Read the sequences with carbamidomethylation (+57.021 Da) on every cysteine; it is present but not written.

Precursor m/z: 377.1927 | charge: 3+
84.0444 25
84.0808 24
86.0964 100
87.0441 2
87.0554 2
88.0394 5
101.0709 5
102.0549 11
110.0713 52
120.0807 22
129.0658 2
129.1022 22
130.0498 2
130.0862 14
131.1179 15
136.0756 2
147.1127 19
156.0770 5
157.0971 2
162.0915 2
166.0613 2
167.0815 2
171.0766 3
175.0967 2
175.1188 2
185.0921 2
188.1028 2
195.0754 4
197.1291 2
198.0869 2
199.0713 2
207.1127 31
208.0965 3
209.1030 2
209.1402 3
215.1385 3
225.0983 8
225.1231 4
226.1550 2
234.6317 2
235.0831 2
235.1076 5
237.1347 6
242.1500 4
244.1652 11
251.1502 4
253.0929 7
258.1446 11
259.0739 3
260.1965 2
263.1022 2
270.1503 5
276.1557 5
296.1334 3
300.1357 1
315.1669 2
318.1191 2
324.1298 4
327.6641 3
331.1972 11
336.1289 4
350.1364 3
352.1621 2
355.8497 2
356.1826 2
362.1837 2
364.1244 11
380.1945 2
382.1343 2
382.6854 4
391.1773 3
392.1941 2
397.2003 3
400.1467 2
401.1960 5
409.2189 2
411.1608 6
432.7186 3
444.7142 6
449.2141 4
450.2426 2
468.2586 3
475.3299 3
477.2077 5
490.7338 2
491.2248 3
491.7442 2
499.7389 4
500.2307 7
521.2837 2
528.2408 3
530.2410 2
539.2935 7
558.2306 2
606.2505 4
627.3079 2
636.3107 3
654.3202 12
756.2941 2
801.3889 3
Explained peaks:
  147.1127 y1
  244.1652 y2
  331.1972 y3
  468.2586 y4
  234.6317 y4^2+
  539.2935 y5
  270.1503 y5^2+
  654.3202 y6
  327.6641 y6^2+
  801.3889 y7
  401.1960 y7^2+
  444.7142 y8^2+
  242.1500 b2
  129.1022 y1-H2O
  130.0862 y1-NH3
  226.1550 y2-H2O
  157.0971 y3-H2O^2+
  450.2426 y4-H2O
  521.2837 y5-H2O
  636.3107 y6-H2O
  392.1941 y7-H2O^2+
  499.7389 y9-H2O^2+
  500.2307 y9-NH3^2+
  225.1231 b2-NH3
  167.0815 internal SP-H2O
  185.0921 internal SP
  207.1127 internal SF-CO
  209.1030 internal AH
  225.0983 internal HS
  235.1076 internal SF
  263.1022 internal FD
  296.1334 internal AHS
  324.1298 internal DAH
  350.1364 internal SFD
  411.1608 internal DAHS
  84.0444 immonium Q-NH3
  84.0808 immonium K-NH3
  86.0964 immonium L/I
  88.0394 immonium D
  101.0709 immonium Q
  110.0713 immonium H
  120.0807 immonium F
Proposed peptide: LQSFDAHSPK
How sure: 99%
Modifications: none
Calculated mass: 1128.5564 Da
Error: -0.1 ppm
Residues the ladder does not order: L1-Q2

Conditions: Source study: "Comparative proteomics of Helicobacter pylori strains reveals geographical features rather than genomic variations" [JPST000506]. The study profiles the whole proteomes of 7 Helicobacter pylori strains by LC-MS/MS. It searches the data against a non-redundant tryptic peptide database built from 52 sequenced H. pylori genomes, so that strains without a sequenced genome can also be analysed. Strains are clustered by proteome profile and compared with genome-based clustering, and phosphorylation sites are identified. Experimental condition: organism: Helicobacter pylori. The peptides come from proteins digested with trypsin.